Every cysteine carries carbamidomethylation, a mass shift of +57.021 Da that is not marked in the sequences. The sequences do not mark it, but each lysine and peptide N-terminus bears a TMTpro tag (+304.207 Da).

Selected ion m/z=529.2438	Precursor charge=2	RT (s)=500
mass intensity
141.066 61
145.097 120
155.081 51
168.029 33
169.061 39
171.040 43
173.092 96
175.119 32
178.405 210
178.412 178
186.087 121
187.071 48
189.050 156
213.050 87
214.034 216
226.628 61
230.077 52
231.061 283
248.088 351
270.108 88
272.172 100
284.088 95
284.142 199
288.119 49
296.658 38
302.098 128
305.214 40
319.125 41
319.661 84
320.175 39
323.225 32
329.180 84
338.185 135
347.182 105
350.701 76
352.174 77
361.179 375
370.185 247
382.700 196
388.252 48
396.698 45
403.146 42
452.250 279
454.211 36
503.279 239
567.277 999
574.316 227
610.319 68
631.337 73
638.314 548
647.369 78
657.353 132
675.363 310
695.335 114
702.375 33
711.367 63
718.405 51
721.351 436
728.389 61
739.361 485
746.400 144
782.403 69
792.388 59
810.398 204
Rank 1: M(+15.99)DATAND, 99%
Mods: oxidation on M1; Monoisotopic mass: 1056.4718 Da; Error: +1.1 ppm; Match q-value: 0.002; Neutral mass: 1056.473 Da
Fragment annotation: 145.10 internal AT-CO, 155.08 internal AT-H2O, 173.09 internal AT, 186.09 internal AN, 187.07 internal DA, 230.08 y2-H2O, 231.06 y2-NH3, 248.09 y2, 270.11 internal DAT-H2O, 288.12 internal DAT, 302.10 y3-NH3, 305.21 tag ion, 319.13 y3, 403.15 y4-NH3, 452.25 b1, 503.28 b2-CH4SO, 567.28 b2, 574.32 b3-CH4SO, 610.32 a3, 638.31 b3, 675.36 b4-CH4SO, 711.37 a4, 721.35 b4-H2O, 739.36 b4, 746.40 b5-CH4SO, 782.40 a5, 792.39 b5-H2O, 810.40 b5

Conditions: The sample analysed here came from Homo sapiens. Recorded for this sample: strain: HCT116; material: cell lysate; extract: soluble fraction after 48-58 °C heat gradient; multiplexed treatments: water control, O-acetyl-ADP-ribose, ADP-ribose, nicotinamide, NAD, AMP (1 mM each). Protein cleavage by trypsin. Tandem mass spectra were obtained on Orbitrap Fusion Lumos by means of HCD fragmentation.